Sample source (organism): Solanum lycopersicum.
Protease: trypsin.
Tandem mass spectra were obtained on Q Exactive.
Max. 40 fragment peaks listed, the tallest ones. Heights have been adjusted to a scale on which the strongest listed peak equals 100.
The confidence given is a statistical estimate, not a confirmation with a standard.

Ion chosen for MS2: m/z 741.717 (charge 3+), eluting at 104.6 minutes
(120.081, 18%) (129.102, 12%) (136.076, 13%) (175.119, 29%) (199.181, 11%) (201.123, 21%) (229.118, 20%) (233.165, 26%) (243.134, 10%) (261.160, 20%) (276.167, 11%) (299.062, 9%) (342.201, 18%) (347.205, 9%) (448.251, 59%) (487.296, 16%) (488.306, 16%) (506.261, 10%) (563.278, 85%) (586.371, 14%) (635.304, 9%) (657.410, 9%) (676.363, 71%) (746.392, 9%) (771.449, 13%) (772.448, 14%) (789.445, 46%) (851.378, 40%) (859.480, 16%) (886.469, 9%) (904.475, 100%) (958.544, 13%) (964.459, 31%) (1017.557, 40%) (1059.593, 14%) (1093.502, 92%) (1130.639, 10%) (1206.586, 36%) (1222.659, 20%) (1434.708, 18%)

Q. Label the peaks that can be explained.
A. y1 (175.12); y2 (276.17); y3 (347.21); y4 (448.25); y5 (563.28); y6 (676.36); y7 (789.45); y8 (904.48); y9 (1017.56); y10 (1130.64); b4 (506.26); b5 (635.30); b7 (851.38); b8 (964.46); b9 (1093.50); b10 (1206.59); b12 (1434.71); y8-H2O (886.47); int VE-CO (201.12); int VE (229.12); int IE (243.13); int LLD (342.20); immonium Y (136.08)

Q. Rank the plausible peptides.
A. KYDVETDIELLDLLDTATR (99%)
Another precursor seems to contribute: IFYTVLEEVLEK, charge 2, m/z 741.91; its peaks: b2 (261.16); y4 (488.31); y6 (746.39); y7 (859.48); y8 (958.54); y9 (1059.59); y10 (1222.66)